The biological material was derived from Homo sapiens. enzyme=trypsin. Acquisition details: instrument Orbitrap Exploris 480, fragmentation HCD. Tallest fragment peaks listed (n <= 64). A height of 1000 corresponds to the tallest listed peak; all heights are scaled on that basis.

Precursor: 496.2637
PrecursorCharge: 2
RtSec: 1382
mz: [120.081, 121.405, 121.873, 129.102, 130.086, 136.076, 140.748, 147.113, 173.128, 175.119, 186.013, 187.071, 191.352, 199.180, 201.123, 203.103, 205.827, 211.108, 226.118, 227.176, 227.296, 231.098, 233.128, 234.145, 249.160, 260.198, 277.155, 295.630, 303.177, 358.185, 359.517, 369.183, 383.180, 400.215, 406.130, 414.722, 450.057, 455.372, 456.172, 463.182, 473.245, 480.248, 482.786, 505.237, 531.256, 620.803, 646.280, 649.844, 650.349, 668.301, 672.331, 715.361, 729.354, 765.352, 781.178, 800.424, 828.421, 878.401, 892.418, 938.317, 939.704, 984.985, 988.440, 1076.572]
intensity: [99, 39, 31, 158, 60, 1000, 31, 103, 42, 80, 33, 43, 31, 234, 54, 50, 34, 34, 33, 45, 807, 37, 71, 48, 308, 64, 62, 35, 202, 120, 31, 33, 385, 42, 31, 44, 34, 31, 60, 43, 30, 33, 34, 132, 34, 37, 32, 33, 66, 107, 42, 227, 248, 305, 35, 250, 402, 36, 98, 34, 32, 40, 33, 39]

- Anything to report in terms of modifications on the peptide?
  None to report.

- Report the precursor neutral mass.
  990.513 Da, from (m/z − 1.00728) × 2.

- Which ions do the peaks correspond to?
  136.076 → imm(Y)
175.119 → y1
199.180 → a2
227.176 → b2
303.177 → y2
383.180 → y6^2+
463.182 → int(PYSD)
505.237 → y4
668.301 → y5
765.352 → y6

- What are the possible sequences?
  LIPYSDQR - 98%